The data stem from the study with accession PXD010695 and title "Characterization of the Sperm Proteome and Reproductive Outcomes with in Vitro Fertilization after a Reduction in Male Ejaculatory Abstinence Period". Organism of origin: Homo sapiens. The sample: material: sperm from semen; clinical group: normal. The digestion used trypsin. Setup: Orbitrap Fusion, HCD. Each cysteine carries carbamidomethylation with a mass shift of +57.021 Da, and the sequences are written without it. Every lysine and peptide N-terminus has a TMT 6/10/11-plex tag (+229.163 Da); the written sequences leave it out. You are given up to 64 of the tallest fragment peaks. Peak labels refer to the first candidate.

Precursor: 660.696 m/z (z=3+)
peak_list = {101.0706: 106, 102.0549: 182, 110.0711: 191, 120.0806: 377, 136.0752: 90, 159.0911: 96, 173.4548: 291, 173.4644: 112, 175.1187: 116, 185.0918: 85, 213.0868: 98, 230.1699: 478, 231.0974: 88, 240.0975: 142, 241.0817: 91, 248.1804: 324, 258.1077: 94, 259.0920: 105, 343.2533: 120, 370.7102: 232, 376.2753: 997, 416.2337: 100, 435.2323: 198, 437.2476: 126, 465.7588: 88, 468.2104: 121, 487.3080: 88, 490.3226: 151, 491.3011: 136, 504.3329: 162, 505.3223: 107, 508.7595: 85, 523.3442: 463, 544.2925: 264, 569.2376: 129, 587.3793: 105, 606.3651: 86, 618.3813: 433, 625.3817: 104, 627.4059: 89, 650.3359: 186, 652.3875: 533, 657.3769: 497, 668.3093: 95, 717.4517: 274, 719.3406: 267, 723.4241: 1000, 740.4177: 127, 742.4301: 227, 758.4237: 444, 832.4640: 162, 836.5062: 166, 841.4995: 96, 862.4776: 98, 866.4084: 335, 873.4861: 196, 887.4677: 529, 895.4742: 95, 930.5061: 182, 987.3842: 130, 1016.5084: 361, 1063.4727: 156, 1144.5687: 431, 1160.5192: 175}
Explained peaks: 101.0706 [immonium Q]; 102.0549 [immonium E]; 120.0806 [immonium F]; 213.0868 [internal TE-H2O]; 230.1699 [intact tag]; 231.0974 [internal TE]; 240.0975 [internal EQ-H2O]; 241.0817 [internal EE-H2O]; 258.1077 [internal EQ]; 259.0920 [internal EE]; 376.2753 [y1]; 416.2337 [b2]; 523.3442 [y2]; 544.2925 [b3]; 652.3875 [y3]; 657.3769 [b4]; 723.4241 [y4]; 740.4177 [b5-H2O]; 758.4237 [b5]; 836.5062 [y5]; 887.4677 [b6]; 1016.5084 [b7]; 1144.5687 [b8]
Proposed peptide: ADQLTEEQIAEFK
Assignment confidence: 99%
Other contenders: none in contention
Formula: C82[13C]8H144N18[15N]2O29
Bonds covered: 11 of 12
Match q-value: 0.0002
Order not fixed by the main ion series: A1-D2